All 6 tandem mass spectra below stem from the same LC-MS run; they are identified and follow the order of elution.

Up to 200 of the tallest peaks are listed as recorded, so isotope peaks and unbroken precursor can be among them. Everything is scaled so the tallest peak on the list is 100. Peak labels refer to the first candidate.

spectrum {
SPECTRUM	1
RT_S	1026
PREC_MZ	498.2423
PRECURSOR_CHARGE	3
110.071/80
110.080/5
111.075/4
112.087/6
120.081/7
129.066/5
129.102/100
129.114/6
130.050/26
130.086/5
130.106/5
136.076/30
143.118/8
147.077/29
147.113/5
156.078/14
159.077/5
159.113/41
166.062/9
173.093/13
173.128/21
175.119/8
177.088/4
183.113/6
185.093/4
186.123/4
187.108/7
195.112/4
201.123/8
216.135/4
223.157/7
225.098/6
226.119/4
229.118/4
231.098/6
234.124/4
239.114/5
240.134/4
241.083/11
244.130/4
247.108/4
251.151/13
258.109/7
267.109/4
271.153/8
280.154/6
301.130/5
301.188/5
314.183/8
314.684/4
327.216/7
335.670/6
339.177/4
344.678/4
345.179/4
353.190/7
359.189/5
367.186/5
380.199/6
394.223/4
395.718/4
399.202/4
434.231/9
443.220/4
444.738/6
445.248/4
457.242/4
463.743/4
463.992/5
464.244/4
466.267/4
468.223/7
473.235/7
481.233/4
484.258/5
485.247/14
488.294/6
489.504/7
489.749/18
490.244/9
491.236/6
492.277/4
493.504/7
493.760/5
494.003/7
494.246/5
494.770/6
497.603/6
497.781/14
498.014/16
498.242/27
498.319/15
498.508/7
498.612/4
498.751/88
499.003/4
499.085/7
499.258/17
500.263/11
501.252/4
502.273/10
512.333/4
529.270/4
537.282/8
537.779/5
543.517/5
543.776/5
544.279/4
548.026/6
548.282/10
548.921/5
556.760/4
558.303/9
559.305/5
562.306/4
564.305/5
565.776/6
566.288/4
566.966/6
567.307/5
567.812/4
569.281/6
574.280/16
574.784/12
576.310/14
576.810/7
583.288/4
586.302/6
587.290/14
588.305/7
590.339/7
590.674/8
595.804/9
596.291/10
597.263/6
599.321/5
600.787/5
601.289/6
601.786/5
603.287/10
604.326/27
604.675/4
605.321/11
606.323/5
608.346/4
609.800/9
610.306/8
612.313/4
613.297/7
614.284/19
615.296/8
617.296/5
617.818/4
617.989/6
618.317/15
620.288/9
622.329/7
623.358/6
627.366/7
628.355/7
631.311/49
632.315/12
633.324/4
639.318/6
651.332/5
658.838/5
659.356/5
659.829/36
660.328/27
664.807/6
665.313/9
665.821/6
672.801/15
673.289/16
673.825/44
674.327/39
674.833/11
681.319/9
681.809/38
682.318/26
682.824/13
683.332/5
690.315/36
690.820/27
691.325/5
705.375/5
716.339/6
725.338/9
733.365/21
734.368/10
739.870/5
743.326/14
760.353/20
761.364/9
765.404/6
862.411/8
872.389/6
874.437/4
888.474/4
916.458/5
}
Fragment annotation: 112.09 (R-NH3 immonium) | 129.07 (y1-H2O) | 129.11 (R immonium) | 130.05 (y1-NH3) | 136.08 (Y immonium) | 143.12 (a2) | 147.08 (y1) | 258.11 (y2-NH3) | 327.22 (b3) | 367.19 (b6++) | 485.25 (y4-NH3) | 491.24 (int. GRYN) | 498.24 (precursor+++) | 502.27 (y4) | 565.78 (b9-NH3++) | 574.28 (b9++) | 574.78 (b9++ M+1) | 586.30 (b5-H2O) | 587.29 (b5-NH3) | 600.79 (b10-H2O++) | 601.29 (b10-NH3++) | 601.79 (b10-NH3++ M+1) | 604.33 (b5) | 609.80 (b10++) | 610.31 (b10++ M+1) | 613.30 (y5-H2O) | 614.28 (y5-NH3) | 631.31 (y5) | 632.32 (y5 M+1) | 633.32 (y5 M+2) | 665.31 (b11-NH3++) | 665.82 (b11-NH3++ M+1) | 673.83 (b11++) | 674.33 (b11++ M+1) | 674.83 (b11++ M+2) | 681.32 (y11-H2O++) | 681.81 (y11-NH3++) | 690.32 (y11++) | 690.82 (y11++ M+1) | 691.33 (y11++ M+2) | 705.38 (a6) | 716.34 (b6-NH3) | 733.37 (b6) | 734.37 (b6 M+1) | 743.33 (y6-NH3) | 760.35 (y6) | 761.36 (y6 M+1) | 862.41 (b7) | 872.39 (y7-NH3)
Possible peptides: {"LGRYNEEERAQQ": "99%"}
Theoretical neutral mass: 1491.7066 Da | Bonds covered: 9 of 11 | Order not fixed by the main ion series: G2-R3, Y4-N5

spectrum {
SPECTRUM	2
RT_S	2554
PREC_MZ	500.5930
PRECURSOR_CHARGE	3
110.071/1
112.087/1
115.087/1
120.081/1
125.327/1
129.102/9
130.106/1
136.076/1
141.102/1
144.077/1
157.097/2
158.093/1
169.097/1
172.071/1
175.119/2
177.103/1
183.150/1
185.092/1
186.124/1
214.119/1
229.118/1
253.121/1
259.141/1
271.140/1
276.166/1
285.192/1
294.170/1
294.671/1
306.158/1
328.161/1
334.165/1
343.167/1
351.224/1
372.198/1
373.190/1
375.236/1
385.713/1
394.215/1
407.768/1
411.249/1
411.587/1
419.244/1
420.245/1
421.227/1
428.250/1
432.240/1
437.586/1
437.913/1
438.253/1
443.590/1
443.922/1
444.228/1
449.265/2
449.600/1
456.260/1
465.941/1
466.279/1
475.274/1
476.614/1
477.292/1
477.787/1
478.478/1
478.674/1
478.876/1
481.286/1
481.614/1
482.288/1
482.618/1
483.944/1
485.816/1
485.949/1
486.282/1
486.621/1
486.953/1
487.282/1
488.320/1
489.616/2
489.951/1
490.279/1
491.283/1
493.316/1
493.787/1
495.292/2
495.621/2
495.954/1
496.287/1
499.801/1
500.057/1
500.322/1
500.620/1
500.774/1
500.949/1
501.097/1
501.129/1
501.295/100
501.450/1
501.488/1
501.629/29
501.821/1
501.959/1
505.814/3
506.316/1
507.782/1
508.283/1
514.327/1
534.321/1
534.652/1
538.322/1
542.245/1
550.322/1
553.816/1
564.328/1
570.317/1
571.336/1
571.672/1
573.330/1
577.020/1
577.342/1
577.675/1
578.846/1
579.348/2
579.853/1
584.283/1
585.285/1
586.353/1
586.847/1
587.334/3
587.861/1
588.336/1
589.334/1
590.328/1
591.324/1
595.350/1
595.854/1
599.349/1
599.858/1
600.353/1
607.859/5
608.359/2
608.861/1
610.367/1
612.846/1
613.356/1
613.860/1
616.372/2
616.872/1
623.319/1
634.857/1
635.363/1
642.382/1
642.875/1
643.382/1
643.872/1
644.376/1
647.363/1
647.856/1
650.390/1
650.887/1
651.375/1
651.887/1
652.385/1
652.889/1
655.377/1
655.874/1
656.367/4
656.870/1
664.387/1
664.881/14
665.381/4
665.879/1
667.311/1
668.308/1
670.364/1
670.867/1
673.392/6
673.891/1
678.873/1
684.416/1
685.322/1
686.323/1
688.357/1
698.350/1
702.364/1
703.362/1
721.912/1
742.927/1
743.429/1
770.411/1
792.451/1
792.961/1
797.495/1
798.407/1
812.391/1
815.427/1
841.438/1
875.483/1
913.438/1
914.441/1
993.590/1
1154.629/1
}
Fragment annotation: 112.09 (R-NH3 immonium) | 158.09 (y1-NH3) | 175.12 (y1) | 294.17 (y5++) | 294.67 (y5++ M+1) | 306.16 (y2) | 334.17 (b6-H2O++) | 343.17 (b6++) | 372.20 (b3) | 419.24 (y3) | 420.25 (y3 M+1) | 490.28 (y4) | 491.28 (y4 M+1) | 584.28 (b5) | 585.29 (b5 M+1) | 587.33 (y5) | 588.34 (y5 M+1) | 589.33 (y5 M+2) | 667.31 (b6-H2O) | 685.32 (b6) | 686.32 (b6 M+1) | 702.36 (y6) | 703.36 (y6 M+1) | 770.41 (a7) | 798.41 (b7) | 913.44 (b8) | 914.44 (b8 M+1)
Possible peptides: {"TNRPDTLDPALMR": "90%"}
Theoretical neutral mass: 1498.7562 Da | Bonds covered: 9 of 12 | Order not fixed by the main ion series: T1-R3, P4-D5
Looks chimeric with: GVNGFGRIGRLVTR, charge 3, m/z 501.29; its peaks: 157.10 (b2) | 271.14 (b3) | 276.17 (y2) | 328.16 (b4) | 375.24 (y3) | 488.32 (y4) | 688.36 (b7)

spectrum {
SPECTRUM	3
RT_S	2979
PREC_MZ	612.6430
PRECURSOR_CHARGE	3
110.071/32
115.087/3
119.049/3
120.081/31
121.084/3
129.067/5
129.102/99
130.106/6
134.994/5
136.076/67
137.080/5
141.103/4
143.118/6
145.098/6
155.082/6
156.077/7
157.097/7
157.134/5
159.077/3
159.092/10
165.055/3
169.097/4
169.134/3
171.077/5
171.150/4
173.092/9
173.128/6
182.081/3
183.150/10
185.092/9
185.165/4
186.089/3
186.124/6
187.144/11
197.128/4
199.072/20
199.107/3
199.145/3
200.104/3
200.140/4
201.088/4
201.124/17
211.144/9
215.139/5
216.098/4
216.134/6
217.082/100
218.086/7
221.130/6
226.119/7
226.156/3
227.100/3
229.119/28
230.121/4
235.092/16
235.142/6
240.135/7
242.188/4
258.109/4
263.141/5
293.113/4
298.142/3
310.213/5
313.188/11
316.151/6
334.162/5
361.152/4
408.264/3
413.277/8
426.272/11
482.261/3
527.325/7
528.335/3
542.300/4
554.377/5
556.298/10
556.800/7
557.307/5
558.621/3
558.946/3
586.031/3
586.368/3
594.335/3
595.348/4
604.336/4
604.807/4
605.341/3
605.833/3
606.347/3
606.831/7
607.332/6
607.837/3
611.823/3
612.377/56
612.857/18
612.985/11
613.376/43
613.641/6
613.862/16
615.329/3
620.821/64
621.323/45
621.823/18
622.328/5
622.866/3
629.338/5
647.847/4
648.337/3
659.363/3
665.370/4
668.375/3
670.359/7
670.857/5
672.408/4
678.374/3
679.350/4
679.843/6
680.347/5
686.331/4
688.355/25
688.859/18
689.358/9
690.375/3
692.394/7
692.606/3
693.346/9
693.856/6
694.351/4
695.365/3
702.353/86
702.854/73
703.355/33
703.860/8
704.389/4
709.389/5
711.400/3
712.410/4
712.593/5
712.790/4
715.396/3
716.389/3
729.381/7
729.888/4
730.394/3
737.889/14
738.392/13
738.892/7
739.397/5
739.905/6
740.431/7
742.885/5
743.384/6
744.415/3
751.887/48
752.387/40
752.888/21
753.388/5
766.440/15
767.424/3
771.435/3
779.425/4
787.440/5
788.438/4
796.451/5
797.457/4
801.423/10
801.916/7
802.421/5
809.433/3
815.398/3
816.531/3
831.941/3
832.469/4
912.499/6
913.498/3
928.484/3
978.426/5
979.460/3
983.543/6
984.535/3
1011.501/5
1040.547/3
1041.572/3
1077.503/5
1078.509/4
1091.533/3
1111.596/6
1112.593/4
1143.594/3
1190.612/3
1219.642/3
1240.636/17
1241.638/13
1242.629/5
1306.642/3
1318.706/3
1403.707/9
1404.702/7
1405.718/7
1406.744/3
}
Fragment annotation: 129.07 (int. AG) | 136.08 (Y immonium) | 137.08 (Y immonium M+1) | 157.10 (b3++) | 159.09 (W immonium) | 171.15 (int. VV-CO) | 173.09 (int. AE-CO) | 185.09 (b2) | 199.15 (int. VV) | 200.10 (int. AGA) | 201.09 (int. AE) | 201.12 (int. VE-CO) | 216.13 (int. SK) | 217.08 (y2-H2O) | 218.09 (y2-H2O M+1) | 229.12 (int. VE) | 230.12 (int. VE M+1) | 235.09 (y2) | 235.14 (int. YV-CO) | 242.19 (int. KI) | 258.11 (int. GAE) | 263.14 (int. YV) | 293.11 (int. EY) | 313.19 (b3) | 316.15 (y3-H2O) | 334.16 (y3) | 408.26 (b4-H2O) | 426.27 (b4) | 554.38 (b5) | 556.30 (b11++) | 556.80 (b11++ M+1) | 557.31 (b11++ M+2) | 620.82 (b12++) | 621.32 (b12++ M+1) | 621.82 (b12++ M+2) | 622.33 (b12++ M+3) | 693.35 (b13-H2O++) | 702.35 (b13++) | 702.85 (b13++ M+1) | 703.36 (b13++ M+2) | 703.86 (b13++ M+3) | 742.89 (b14-H2O++) | 743.38 (b14-NH3++) | 751.89 (b14++) | 752.39 (b14++ M+1) | 752.89 (b14++ M+2) | 753.39 (b14++ M+3) | 801.42 (b15++) | 912.50 (b8) | 913.50 (b8 M+1) | 983.54 (b9) | 1040.55 (b10) | 1111.60 (b11) | 1112.59 (b11 M+1) | 1240.64 (b12) | 1241.64 (b12 M+1) | 1403.71 (b13) | 1404.70 (b13 M+1)
Possible peptides: {"PSKIKWGDAGAEYVVES": "99%"}
Theoretical neutral mass: 1834.9101 Da | Bonds covered: 12 of 16 | Order not fixed by the main ion series: P1-S2, W6-D8, E16-S17

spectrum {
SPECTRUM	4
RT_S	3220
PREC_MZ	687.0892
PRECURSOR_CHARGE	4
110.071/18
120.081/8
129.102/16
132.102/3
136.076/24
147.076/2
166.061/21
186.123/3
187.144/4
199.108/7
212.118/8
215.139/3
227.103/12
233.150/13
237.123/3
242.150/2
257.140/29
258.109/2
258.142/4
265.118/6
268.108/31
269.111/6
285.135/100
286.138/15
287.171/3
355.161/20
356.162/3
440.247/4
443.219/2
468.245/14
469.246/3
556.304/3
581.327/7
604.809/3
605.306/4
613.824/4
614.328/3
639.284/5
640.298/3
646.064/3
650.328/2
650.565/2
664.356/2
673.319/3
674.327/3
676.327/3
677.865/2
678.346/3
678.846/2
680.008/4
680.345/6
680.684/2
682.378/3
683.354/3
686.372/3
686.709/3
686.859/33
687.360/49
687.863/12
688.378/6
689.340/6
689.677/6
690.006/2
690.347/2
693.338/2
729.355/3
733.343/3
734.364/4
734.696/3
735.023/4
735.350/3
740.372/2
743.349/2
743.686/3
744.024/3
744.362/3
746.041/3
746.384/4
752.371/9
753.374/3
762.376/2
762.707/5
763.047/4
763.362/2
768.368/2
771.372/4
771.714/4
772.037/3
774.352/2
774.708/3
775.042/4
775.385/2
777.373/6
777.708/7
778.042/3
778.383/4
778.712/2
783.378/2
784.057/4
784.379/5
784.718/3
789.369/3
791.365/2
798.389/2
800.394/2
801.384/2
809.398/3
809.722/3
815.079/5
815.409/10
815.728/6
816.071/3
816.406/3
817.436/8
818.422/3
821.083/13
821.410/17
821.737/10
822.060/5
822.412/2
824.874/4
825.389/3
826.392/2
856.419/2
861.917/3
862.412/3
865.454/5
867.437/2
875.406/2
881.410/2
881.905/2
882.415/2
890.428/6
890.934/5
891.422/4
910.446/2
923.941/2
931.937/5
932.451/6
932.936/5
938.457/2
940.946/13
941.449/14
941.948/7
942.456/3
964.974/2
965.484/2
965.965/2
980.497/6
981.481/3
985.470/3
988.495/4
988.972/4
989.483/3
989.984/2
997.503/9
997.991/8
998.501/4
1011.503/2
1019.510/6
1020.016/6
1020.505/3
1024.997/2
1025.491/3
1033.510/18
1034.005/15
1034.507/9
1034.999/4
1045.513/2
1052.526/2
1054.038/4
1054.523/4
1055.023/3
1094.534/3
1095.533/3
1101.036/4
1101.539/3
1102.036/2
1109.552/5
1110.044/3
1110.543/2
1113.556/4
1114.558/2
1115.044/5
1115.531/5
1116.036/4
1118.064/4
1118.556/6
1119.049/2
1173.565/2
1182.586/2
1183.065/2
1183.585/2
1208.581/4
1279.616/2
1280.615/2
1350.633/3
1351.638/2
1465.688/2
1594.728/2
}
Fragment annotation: 110.07 (H immonium) | 120.08 (F immonium) | 132.10 (y1) | 136.08 (Y immonium) | 186.12 (int. GK) | 199.11 (int. PE-CO) | 215.14 (y2-H2O) | 227.10 (int. PE) | 233.15 (y2) | 237.12 (int. YT-CO) | 242.15 (int. QL) | 257.14 (a2) | 258.11 (int. EQ) | 258.14 (a2 M+1) | 265.12 (int. YT) | 285.14 (b2) | 286.14 (b2 M+1) | 287.17 (int. TGK) | 355.16 (int. PEQ) | 356.16 (int. PEQ M+1) | 468.25 (int. PEQL) | 469.25 (int. PEQL M+1) | 581.33 (int. PEQLI) | 639.28 (b5) | 650.33 (y23++++) | 682.38 (int. PEQLIT) | 689.34 (b12-H2O++) | 729.36 (y6-NH3) | 733.34 (y13++) | 734.36 (b6-H2O) | 752.37 (b6) | 753.37 (b6 M+1) | 784.06 (b21+++) | 789.37 (y14-NH3++) | 800.39 (y7-NH3) | 817.44 (y7) | 821.08 (y22+++) | 821.41 (y22+++ M+1) | 821.74 (y22+++ M+2) | 861.92 (y15++) | 862.41 (y15++ M+1) | 865.45 (b7) | 881.41 (y16-H2O++) | 881.91 (y16-H2O++ M+1) | 890.43 (y16++) | 890.93 (y16++ M+1) | 931.94 (y17-H2O++) | 932.45 (y17-NH3++) | 940.95 (y17++) | 941.45 (y17++ M+1) | 941.95 (y17++ M+2) | 942.46 (y17++ M+3) | 964.97 (b17++) | 965.48 (b17++ M+1) | 980.50 (y8) | 988.50 (y18-H2O++) | 988.97 (y18-NH3++) | 997.50 (y18++) | 1045.51 (y19-NH3++) | 1054.04 (y19++) | 1094.53 (y9) | 1095.53 (y9 M+1) | 1109.55 (y20-NH3++) | 1118.06 (y20++) | 1118.56 (y20++ M+1) | 1119.05 (y20++ M+2) | 1173.57 (y21-H2O++) | 1182.59 (y21++) | 1208.58 (y10) | 1279.62 (y11) | 1280.62 (y11 M+1) | 1350.63 (y12) | 1351.64 (y12 M+1) | 1465.69 (y13) | 1594.73 (y14)
Possible peptides: {"FHPEQLITGKEDAANNYARGHYTI": "99%"}
Theoretical neutral mass: 2744.3307 Da | Bonds covered: 20 of 23 | Order not fixed by the main ion series: A18-H21

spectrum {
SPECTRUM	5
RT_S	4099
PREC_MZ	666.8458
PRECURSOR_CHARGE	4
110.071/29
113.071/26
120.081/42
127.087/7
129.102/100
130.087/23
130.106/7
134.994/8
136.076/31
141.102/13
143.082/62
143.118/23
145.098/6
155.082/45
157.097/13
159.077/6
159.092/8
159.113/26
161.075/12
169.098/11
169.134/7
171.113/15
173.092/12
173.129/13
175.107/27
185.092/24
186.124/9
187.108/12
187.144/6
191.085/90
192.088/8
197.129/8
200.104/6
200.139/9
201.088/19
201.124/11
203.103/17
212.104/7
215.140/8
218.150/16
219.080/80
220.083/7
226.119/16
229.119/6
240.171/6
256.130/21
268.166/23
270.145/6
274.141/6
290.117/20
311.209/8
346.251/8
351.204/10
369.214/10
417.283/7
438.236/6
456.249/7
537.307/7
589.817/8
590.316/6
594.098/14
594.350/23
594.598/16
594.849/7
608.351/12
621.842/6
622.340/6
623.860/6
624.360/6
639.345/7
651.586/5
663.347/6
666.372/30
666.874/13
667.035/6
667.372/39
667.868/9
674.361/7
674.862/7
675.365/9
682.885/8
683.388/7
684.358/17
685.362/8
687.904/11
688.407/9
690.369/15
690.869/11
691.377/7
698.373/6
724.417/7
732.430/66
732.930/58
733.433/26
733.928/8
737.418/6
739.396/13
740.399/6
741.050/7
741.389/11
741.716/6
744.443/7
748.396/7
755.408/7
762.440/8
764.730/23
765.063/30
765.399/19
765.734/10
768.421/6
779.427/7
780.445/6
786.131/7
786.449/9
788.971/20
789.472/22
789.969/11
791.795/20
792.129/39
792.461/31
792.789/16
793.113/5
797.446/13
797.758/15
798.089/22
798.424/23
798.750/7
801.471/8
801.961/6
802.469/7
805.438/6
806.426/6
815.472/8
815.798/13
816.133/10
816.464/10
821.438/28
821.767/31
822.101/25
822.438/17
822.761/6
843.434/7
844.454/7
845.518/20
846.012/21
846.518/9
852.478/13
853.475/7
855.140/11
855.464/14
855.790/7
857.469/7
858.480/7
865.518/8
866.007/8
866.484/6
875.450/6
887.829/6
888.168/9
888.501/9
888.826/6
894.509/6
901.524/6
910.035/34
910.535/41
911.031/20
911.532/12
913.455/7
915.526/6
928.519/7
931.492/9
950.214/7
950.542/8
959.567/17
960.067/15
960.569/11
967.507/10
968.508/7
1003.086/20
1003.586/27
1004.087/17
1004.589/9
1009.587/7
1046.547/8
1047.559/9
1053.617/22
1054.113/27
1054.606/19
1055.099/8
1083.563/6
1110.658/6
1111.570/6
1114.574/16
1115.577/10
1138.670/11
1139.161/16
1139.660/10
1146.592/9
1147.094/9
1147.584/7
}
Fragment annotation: 110.07 (H immonium) | 120.08 (F immonium) | 136.08 (Y immonium) | 159.09 (W immonium) | 175.11 (a2) | 185.09 (b2-H2O) | 203.10 (b2) | 256.13 (b3-H2O) | 274.14 (b3) | 608.35 (y5) | 621.84 (y10++) | 622.34 (y10++ M+1) | 674.36 (y16+++) | 690.37 (y11++) | 690.87 (y11++ M+1) | 739.40 (y6) | 740.40 (y6 M+1) | 741.05 (y18+++) | 741.39 (y18+++ M+1) | 741.72 (y18+++ M+2) | 764.73 (y19+++) | 765.06 (y19+++ M+1) | 765.40 (y19+++ M+2) | 765.73 (y19+++ M+3) | 797.76 (y20+++) | 798.09 (y20+++ M+1) | 798.42 (y20+++ M+2) | 821.44 (y21+++) | 821.77 (y21+++ M+1) | 822.10 (y21+++ M+2) | 822.44 (y21+++ M+3) | 852.48 (y7) | 853.48 (y7 M+1) | 967.51 (y8) | 968.51 (y8 M+1) | 1046.55 (y17++) | 1114.57 (y9) | 1115.58 (y9 M+1) | 1146.59 (y19++) | 1147.09 (y19++ M+1)
Possible peptides: {"TTAVAEAWARLDHKFDLMYAKRA": "98%"}
Theoretical neutral mass: 2663.3642 Da | Bonds covered: 13 of 22 | Order not fixed by the main ion series: W8-D12, Y19-A23

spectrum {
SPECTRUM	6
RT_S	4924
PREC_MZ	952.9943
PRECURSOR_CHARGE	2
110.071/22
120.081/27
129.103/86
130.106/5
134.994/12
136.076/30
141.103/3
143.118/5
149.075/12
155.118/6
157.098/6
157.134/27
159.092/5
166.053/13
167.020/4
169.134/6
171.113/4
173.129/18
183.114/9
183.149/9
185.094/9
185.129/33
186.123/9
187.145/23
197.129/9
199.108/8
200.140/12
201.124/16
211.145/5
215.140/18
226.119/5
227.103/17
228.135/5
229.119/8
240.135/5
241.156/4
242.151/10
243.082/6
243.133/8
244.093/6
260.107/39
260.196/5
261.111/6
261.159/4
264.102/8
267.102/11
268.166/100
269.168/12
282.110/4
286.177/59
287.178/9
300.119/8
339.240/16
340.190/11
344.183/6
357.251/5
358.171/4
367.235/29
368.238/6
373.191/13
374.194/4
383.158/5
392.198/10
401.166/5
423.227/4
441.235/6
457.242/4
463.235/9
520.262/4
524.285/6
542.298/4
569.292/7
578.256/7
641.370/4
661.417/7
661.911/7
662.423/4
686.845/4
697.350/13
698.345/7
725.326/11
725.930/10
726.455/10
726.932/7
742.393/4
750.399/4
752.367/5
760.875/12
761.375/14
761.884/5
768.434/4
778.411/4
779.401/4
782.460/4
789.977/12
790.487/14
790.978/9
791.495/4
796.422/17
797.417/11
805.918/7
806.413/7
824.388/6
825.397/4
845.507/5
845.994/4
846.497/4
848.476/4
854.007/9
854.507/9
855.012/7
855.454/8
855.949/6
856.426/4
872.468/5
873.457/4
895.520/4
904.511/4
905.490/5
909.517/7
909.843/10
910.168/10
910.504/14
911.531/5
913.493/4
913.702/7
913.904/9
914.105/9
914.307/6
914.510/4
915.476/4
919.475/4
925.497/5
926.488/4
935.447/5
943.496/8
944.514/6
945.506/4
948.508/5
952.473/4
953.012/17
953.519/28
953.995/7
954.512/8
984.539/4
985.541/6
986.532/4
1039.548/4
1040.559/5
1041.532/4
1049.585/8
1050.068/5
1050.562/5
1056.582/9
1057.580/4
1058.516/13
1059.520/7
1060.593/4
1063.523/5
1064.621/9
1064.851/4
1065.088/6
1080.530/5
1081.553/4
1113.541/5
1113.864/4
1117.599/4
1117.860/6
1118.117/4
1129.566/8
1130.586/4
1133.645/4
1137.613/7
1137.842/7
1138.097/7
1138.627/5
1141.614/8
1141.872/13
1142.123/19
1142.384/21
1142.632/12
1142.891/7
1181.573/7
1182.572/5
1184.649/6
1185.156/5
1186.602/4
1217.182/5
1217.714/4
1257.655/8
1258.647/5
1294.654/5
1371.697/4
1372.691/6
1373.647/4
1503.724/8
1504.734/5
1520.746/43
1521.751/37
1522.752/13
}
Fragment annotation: 120.08 (F immonium) | 157.13 (a2) | 185.13 (b2) | 264.10 (y2) | 268.17 (b3-H2O) | 269.17 (b3-H2O M+1) | 286.18 (b3) | 287.18 (b3 M+1) | 340.19 (int. PEL) | 344.18 (int. ELT) | 358.17 (int. TQQ) | 367.24 (b4-H2O) | 368.24 (b4-H2O M+1) | 392.20 (y3) | 441.24 (int. PELT) | 457.24 (int. TQQV) | 463.24 (y4) | 569.29 (int. PELTQ) | 578.26 (y5) | 697.35 (int. PELTQQ) | 725.33 (y6) | 752.37 (y13-NH3++) | 760.88 (y13++) | 761.38 (y13++ M+1) | 761.88 (y13++ M+2) | 1181.57 (y10) | 1182.57 (y10 M+1) | 1294.65 (y11) | 1503.72 (y13-NH3) | 1504.73 (y13-NH3 M+1) | 1520.75 (y13) | 1521.75 (y13 M+1) | 1522.75 (y13 M+2)
Possible peptides: {"ALTVPELTQQVFDAKNM": "99%"}
Theoretical neutral mass: 1903.9713 Da | Bonds covered: 10 of 16 | Order not fixed by the main ion series: A1-L2, P5-E6, T8-V11, N16-M17

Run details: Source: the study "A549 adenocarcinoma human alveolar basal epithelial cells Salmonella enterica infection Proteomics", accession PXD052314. Organisms in this study: Escherichia coli and Homo sapiens. Sample details: strain: A549; material: cells. Enzyme: none (no digestion step). Precursors were fragmented using HCD; instrument: Orbitrap Exploris 480.